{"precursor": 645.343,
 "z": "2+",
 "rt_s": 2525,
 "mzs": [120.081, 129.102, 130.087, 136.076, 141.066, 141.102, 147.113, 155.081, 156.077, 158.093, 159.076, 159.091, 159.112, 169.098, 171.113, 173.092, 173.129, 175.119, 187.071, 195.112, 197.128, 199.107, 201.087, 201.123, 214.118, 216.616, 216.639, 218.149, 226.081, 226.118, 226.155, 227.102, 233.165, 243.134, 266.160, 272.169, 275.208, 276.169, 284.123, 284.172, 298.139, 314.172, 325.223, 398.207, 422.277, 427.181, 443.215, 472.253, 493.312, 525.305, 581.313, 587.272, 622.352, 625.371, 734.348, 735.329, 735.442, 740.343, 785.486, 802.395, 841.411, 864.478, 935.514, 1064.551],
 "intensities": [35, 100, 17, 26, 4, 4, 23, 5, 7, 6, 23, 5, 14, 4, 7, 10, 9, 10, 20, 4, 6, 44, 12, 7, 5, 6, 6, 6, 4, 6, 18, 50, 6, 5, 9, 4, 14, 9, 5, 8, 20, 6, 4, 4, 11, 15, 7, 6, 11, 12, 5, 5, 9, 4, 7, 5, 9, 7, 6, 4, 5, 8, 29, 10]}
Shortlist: {"GAPEAEIEAFKK": 0.99}
Mods: none | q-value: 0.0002 | From protein: Translationally-controlled tumor protein homolog (ALT_7612, A0AAN5YPG6) | Position in protein: 112-123 | Observed mass: 1288.671 Da
Fragment ions: 147.113 -> y1 | 275.208 -> y2 | 422.277 -> y3 | 493.312 -> y4 | 622.352 -> y5 | 735.442 -> y6 | 864.478 -> y7 | 935.514 -> y8 | 1064.551 -> y9 | 581.313 -> y10^2 | 226.118 -> b3 | 129.102 -> y1-H2O | 130.087 -> y1-NH3 | 298.139 -> internal-APE | 314.172 -> internal-AEI | 427.181 -> internal-PEAE | 443.215 -> internal-EAEI | 120.081 -> imm. F

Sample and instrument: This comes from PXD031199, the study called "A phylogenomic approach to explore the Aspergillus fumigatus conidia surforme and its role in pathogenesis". Recorded for this sample: material: conidial surface peptides (trypsin shaving); medium: potato dextrose agar. Digestion: trypsin. Analysis was carried out on Q Exactive HF.